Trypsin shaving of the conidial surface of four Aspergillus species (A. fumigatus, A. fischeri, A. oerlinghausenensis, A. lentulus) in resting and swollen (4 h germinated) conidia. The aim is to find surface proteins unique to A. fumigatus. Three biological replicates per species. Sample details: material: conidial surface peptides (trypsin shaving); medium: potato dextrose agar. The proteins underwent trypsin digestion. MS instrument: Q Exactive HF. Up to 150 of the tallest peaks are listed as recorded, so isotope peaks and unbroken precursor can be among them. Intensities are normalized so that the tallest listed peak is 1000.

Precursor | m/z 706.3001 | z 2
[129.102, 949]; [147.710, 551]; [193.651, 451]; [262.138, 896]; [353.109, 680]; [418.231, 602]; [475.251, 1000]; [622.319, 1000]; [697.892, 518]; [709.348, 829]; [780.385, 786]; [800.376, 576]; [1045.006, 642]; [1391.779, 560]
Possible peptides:
#1 EGDNSEASFGGVDK (0.90)
Theoretical neutral mass: 1410.5899 Da
Error: -3.0 ppm
Intensity explained: 60%
Bonds covered: 6 of 13
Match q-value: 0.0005
Fragment ions: y1-H2O+ at 129.102 | y2+ at 262.138 | y4+ at 418.231 | y5+ at 475.251 | y6+ at 622.319 | y7+ at 709.348 | y8+ at 780.385